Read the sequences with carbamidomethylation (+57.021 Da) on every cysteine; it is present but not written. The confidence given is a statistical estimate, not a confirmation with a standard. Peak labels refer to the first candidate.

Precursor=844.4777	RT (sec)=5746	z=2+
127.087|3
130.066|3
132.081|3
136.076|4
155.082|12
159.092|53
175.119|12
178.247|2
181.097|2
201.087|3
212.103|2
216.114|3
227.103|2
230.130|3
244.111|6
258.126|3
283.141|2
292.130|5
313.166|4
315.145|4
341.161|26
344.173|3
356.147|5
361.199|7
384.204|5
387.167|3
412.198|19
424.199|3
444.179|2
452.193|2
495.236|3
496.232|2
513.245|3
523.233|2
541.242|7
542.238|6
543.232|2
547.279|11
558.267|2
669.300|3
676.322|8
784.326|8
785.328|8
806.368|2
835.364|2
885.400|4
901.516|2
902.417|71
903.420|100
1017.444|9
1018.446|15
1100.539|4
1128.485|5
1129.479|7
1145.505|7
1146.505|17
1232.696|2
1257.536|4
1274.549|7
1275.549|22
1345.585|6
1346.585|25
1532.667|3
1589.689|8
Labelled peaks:
y1 +R 175.12
y8 901.52
y11 +FAI 1232.70
First choice: LNEVFAIADNITVLR - 55%; else RLGVTCVRTALVDAR with an M+1 precursor - 5%
Measured neutral mass: 1686.941 Da

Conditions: The sample analysed here came from Moorella thermoacetica ATCC 39073. Experimental condition: strain: ATCC 39073. Digestion enzyme: trypsin. Spectra from Orbitrap Fusion Lumos, fragmentation method HCD.